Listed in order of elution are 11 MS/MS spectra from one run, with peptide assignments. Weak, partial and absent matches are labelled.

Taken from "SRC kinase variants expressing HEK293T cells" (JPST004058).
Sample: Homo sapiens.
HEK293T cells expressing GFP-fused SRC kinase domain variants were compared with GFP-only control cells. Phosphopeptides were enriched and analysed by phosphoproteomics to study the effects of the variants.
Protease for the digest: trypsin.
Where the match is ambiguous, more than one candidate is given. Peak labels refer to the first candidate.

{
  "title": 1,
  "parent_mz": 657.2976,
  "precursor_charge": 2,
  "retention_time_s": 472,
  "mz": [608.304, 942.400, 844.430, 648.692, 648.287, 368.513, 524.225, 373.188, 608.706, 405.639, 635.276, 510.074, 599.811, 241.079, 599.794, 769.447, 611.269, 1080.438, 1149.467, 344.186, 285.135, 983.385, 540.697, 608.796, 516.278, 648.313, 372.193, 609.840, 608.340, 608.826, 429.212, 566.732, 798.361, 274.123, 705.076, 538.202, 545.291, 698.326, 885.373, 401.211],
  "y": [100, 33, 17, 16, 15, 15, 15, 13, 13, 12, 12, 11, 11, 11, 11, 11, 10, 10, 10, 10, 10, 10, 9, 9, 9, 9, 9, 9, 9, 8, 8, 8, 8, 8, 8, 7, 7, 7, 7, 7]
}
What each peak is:
608.30: p-H3PO4²⁺
942.40: y9
844.43: y9-H3PO4
648.29: p-H2O²⁺
1080.44: b11
1149.47: b12-H2O
983.39: b10
372.19: b4
429.21: b5
798.36: y7
885.37: y8
401.21: a5
Sequences that fit:
- GTNVGSSGRS[+79.9663]PSK | 40%
- GTNVGSS[+79.9663]GRSPSK | 15%
Observed mass: 1312.581 Da

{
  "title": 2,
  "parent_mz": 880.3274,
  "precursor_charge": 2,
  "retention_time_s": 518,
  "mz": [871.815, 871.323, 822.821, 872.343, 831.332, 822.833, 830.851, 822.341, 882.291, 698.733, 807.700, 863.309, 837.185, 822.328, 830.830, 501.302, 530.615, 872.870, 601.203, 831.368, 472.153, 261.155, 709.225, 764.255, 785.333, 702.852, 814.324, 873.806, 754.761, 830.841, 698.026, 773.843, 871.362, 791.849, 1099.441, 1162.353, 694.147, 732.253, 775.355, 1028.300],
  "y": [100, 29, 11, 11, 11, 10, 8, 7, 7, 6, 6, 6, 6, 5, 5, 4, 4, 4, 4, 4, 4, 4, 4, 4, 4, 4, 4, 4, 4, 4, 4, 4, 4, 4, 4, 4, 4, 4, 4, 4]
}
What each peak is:
871.82: p-NH3²⁺
871.32: p-H2O²⁺
831.33: p-H3PO4²⁺
822.33: b7-NH3
Sequences that fit:
- QRS[+79.9663]RSGSS[+79.9663]PEVDS[+79.9663]K | 15%
- QRSRS[+79.9663]GSS[+79.9663]PEVDS[+79.9663]K | 15%
- QRSRSGS[+79.9663]S[+79.9663]PEVDS[+79.9663]K | 10%
Observed mass: 1758.640 Da

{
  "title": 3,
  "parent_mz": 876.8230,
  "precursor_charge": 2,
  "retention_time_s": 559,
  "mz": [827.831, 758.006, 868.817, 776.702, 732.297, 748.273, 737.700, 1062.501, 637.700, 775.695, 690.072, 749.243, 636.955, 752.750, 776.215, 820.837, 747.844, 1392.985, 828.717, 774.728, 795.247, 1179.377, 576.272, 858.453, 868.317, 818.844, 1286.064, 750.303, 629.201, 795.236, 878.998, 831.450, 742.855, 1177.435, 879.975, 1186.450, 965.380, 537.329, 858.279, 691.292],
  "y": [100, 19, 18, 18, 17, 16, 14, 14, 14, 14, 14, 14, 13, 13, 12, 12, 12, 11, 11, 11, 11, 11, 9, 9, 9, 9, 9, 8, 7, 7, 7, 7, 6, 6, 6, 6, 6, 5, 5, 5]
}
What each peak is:
827.83: p-H3PO4²⁺
868.82: p-NH3²⁺ 13C
732.30: b7
637.70: b11-NH3²⁺
795.25: b14-NH3²⁺
576.27: y5
868.32: p-NH3²⁺
1177.44: y9
858.28: y7
691.29: y6
Sequences that fit:
- GSNDSDRYS[+79.9663]DNEEGK | 55%
- GSNDSDRY[+79.9663]SDNEEGK | 5%
- GSNDS[+79.9663]DRYSDNEEGK | 5%
Observed mass: 1751.631 Da

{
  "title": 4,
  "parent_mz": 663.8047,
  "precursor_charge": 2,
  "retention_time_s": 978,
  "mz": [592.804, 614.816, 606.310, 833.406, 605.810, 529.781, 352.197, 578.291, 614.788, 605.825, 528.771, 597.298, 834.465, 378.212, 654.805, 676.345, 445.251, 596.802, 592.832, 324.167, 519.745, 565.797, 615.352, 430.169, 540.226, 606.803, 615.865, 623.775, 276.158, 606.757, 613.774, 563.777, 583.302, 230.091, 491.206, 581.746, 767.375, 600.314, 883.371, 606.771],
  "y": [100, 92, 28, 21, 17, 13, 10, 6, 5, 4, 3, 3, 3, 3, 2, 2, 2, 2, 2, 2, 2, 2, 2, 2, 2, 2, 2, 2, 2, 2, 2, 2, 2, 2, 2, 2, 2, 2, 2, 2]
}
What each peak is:
614.82: p-H3PO4²⁺
833.41: y7
529.78: y9²⁺
654.81: p-H2O²⁺
276.16: y2
581.75: b10-H2O²⁺
883.37: b7
Sequences that fit:
- TS[+79.9663]PKPEYPAEK | 20%
- T[+79.9663]SPKPEYPAEK | 5%
Observed mass: 1325.595 Da

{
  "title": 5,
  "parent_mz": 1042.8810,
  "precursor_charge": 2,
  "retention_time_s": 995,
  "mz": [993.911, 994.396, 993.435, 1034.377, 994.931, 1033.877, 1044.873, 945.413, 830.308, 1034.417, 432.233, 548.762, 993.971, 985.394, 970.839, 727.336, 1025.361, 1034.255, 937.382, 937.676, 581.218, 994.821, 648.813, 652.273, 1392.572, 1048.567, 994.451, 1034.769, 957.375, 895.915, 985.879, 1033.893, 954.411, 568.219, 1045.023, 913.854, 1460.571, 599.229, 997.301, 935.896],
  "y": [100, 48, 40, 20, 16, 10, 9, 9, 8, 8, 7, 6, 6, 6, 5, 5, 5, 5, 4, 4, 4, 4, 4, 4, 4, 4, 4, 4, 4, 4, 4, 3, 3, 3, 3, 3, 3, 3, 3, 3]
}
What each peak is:
993.91: p-H3PO4²⁺
1034.38: p-NH3²⁺
1033.88: p-H2O²⁺
830.31: y8
432.23: y4
581.22: y5-H2O
957.38: b9-H2O
599.23: y5
Sequences that fit:
- DGS[+79.9663]GTPSRHS[+79.9663]LSGSS[+79.9663]PGMK | 15%
- DGSGT[+79.9663]PSRHS[+79.9663]LSGSS[+79.9663]PGMK | 10%
- DGS[+79.9663]GTPS[+79.9663]RHSLSGSS[+79.9663]PGMK | 5%
- DGS[+79.9663]GT[+79.9663]PSRHSLSGSS[+79.9663]PGMK | 5%
Observed mass: 2083.747 Da

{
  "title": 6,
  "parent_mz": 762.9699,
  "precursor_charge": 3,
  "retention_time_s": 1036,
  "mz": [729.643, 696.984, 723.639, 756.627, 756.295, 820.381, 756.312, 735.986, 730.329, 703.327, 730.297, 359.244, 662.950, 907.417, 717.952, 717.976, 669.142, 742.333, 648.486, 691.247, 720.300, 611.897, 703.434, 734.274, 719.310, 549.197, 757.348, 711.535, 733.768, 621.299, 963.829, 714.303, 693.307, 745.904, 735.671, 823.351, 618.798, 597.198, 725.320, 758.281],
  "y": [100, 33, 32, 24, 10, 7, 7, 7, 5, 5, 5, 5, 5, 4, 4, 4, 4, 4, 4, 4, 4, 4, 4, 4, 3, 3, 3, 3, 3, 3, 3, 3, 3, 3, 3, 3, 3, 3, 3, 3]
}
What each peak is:
729.64: p-H3PO4³⁺
756.63: p-NH3³⁺
756.30: p-H2O³⁺
820.38: y8
359.24: y3
907.42: y9
963.83: b18²⁺
823.35: y16²⁺
Sequences that fit:
- NSS[+79.9663]RDSGRGDS[+79.9663]VSDSGSDALR selected as M+2 | 15%
- NS[+79.9663]SRDSGRGDS[+79.9663]VSDSGSDALR selected as M+2 | 15%
- NSS[+79.9663]RDS[+79.9663]GRGDSVSDSGSDALR selected as M+2 | 10%
- NS[+79.9663]SRDS[+79.9663]GRGDSVSDSGSDALR selected as M+2 | 10%
Observed mass: 2285.888 Da (M+2 peak)

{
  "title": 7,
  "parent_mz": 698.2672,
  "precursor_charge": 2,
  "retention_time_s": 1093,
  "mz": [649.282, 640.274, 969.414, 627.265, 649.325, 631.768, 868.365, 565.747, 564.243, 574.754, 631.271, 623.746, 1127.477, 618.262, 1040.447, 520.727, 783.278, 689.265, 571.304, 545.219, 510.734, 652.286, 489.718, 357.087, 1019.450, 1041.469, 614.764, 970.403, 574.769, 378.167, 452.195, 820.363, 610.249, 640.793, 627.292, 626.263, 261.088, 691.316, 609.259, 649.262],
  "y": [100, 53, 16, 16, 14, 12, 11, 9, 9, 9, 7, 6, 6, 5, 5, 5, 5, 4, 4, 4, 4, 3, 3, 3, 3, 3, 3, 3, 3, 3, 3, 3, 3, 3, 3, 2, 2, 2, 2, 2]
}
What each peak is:
649.28: p-H3PO4²⁺
969.41: y8
868.37: y7
564.24: y10²⁺
574.75: b11-H3PO4²⁺
623.75: b11²⁺
1127.48: y10
1040.45: y9
520.73: y9²⁺
689.27: p-H2O²⁺
545.22: b6-H3PO4
652.29: y5
1019.45: b10-H3PO4
614.76: y11²⁺
378.17: y3
261.09: y2-H2O
Sequences that fit:
- S[+79.9663]TSATDTHHVEM | 95%
Protein: Branched-chain alpha-ketoacid dehydrogenase kinase (BCKDK, O14874)
Taxon: Homo sapiens
Observed mass: 1394.520 Da

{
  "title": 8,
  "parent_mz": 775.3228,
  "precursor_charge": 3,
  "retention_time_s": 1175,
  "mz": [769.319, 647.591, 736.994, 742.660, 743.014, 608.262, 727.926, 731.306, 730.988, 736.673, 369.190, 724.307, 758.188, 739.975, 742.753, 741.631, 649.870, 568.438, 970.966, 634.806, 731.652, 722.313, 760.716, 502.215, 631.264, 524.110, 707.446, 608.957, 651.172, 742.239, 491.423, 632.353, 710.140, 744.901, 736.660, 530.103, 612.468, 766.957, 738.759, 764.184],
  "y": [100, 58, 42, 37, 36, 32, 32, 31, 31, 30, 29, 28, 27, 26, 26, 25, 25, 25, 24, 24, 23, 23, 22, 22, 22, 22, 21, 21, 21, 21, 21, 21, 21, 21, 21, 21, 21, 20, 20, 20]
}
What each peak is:
769.32: p-H2O³⁺
742.66: p-H3PO4³⁺
Sequences that fit:
- QGS[+79.9663]ITS[+79.9663]PQANEQSVT[+79.9663]PQRR | 10%
- QGS[+79.9663]ITS[+79.9663]PQANEQS[+79.9663]VTPQRR | 10%
- QGSIT[+79.9663]S[+79.9663]PQANEQSVT[+79.9663]PQRR | 5%
- QGS[+79.9663]IT[+79.9663]S[+79.9663]PQANEQSVTPQRR | 5%
Observed mass: 2322.947 Da

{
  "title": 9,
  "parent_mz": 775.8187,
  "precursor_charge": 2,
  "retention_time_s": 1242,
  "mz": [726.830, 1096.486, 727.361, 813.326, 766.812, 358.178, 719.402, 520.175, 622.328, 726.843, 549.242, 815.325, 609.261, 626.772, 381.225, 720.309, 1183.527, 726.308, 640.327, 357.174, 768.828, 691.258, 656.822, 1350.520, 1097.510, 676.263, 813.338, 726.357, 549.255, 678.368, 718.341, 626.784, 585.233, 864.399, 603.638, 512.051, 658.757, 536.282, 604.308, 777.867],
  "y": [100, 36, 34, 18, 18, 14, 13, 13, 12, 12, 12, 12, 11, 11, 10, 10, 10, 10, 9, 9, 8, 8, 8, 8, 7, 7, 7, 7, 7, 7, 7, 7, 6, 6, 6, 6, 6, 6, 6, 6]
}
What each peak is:
726.83: p-H3PO4²⁺
1096.49: y10
727.36: b8-H3PO4
813.33: y7
766.81: p-H2O²⁺
626.77: y12-H3PO4²⁺
720.31: b7-H2O
726.31: y6
640.33: b7-H3PO4
357.17: b4-H3PO4
1350.52: y12
Sequences that fit:
- SISS[+79.9663]PSVSSETM[+15.9949]DK | 45%
- SIS[+79.9663]SPSVSSETM[+15.9949]DK | 35%
Observed mass: 1549.623 Da

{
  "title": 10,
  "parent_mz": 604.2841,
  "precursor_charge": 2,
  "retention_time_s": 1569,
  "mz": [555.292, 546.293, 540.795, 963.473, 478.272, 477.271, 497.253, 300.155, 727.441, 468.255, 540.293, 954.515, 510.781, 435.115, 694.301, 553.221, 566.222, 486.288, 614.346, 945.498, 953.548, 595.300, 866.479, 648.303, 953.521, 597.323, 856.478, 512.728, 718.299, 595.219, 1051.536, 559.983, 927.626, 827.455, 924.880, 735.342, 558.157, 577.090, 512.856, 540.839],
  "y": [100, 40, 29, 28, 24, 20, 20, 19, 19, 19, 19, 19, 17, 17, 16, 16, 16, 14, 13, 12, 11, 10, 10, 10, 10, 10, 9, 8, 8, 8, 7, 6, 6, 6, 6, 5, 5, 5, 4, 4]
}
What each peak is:
555.29: p-H3PO4²⁺
963.47: b9-H3PO4
477.27: y8²⁺
727.44: y6
468.26: y8-H2O²⁺
486.29: y4
614.35: y5
953.52: y8
597.32: y5-NH3
856.48: y7
Sequences that fit:
- SS[+79.9663]PEIQEPIK | 65%
- S[+79.9663]SPEIQEPIK | 30%
Protein: RAB11-binding protein RELCH (RELCH, Q9P260)
Taxon: Homo sapiens
Observed mass: 1206.554 Da

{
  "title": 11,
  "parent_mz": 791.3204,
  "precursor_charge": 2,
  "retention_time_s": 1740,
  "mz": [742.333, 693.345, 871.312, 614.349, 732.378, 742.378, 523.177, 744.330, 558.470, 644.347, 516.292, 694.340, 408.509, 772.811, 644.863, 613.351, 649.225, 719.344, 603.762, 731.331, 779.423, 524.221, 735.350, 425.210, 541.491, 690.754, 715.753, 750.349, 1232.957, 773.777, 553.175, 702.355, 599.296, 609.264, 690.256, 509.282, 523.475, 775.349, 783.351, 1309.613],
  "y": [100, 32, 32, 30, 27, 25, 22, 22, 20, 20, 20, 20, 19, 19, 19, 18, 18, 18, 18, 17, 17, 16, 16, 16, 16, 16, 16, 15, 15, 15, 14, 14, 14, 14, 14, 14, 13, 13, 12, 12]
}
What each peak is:
742.33: p-H3PO4²⁺
871.31: b7-H3PO4
516.29: y4
613.35: y5
779.42: y7-H3PO4
524.22: b4
Sequences that fit:
- SLS[+79.9663]RT[+79.9663]PS[+79.9663]PPPFR | 35%
- S[+79.9663]LSRT[+79.9663]PS[+79.9663]PPPFR | 30%
- S[+79.9663]LS[+79.9663]RTPS[+79.9663]PPPFR | 15%
Observed mass: 1580.626 Da